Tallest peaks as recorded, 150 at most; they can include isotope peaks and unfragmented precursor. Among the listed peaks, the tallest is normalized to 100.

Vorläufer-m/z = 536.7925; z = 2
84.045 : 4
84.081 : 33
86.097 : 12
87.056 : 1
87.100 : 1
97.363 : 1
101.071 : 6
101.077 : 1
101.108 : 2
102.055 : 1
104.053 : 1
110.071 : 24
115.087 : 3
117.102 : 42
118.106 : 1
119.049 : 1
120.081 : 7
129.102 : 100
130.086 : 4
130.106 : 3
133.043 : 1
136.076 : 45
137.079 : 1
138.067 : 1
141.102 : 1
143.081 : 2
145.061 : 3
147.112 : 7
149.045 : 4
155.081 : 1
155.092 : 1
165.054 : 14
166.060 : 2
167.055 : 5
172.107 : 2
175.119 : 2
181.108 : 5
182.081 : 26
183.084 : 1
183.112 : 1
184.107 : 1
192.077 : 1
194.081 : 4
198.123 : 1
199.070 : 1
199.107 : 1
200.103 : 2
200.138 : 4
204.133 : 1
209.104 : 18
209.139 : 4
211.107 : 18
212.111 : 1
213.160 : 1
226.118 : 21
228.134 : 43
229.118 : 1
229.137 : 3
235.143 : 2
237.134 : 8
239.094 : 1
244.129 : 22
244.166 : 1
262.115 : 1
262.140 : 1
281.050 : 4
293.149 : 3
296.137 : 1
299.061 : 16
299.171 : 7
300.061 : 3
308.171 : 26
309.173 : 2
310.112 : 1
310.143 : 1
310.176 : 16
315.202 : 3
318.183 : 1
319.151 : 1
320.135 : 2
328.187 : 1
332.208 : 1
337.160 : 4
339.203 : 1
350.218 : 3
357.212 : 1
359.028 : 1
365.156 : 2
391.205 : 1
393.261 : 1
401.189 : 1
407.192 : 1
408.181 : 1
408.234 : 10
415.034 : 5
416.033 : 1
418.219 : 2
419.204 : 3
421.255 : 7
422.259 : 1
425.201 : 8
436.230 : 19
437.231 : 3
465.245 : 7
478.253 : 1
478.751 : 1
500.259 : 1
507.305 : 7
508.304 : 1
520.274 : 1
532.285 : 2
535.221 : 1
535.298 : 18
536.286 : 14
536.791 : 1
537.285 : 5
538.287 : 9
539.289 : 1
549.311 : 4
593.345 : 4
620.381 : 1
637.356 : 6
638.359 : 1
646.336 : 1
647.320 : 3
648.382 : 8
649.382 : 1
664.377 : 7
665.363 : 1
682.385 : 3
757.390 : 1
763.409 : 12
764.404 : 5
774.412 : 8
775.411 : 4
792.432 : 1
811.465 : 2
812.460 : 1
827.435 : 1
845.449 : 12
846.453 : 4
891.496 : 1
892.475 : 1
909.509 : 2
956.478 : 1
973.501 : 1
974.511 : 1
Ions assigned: 182.08 [y1 +Y], 310.18 [y2 +K], 425.20 [y3 +D], 637.36 [y5 +VI], 774.41 [y6 +H], 845.45 [y7 +A], 973.50 [y8 +Q], 228.13 [b2 +VQ], 299.17 [b3 +A], 436.23 [b4 +H], 648.38 [b6 +VI], 763.41 [b7 +D], 891.50 [b8 +K], 293.15 [y2-17], 407.19 [y3-18], 520.27 [y4-18], 757.39 [y6-17], 827.44 [y7-18], 956.48 [y8-17], 478.25 [y8-18^2], 211.11 [b2-17], 418.22 [b4-18], 419.20 [b4-17], 200.14 [a2], 408.23 [a4], 536.79 [prec^2], 308.17 [AHV internal], 328.19 [VID internal], 337.16 [QAH internal], 350.22 [HVI internal], 357.21 [IDK internal], 421.26 [AHVI internal], 465.25 [HVID internal], 84.05 [immonium Q-17], 84.08 [immonium K-17], 86.10 [immonium L/I], 101.07 [immonium Q], 101.11 [immonium K], 110.07 [immonium H], 136.08 [immonium Y], 87.10 [immonium L/I+i], 137.08 [immonium Y+i], 183.08 [y1+i], 212.11 [b2-17+i], 229.14 [b2+i], 309.17 [AHV internal+i], 422.26 [AHVI internal+i], 437.23 [b4+i], 478.75 [y8-18^2+i], 638.36 [y5+i], 649.38 [b6+i], 775.41 [y6+i], 846.45 [y7+i], 974.51 [y8+i]
Possible sequences:
#1 VQAHVIDKY 98%
Calculated mass: 1071.5713 Da
Error: -0.8 ppm
Matched intensity: 48%
Cleavages seen: 7 of 8
Source protein: Chromosome partition protein MukF (mukF, Q8XDG2)
Protein positions: 432-440
Species: Escherichia coli

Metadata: Origin (species): Escherichia coli. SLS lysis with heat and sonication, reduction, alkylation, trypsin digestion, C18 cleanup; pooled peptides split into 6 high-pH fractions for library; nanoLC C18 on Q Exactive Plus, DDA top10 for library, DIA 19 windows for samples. Sample conditions: run type: fraction series; material: cells; pool: peptides of all growth temperatures (37°C and 42°C); extract: high pH reversed-phase peptide fraction. The protein sample was treated with trypsin for digestion.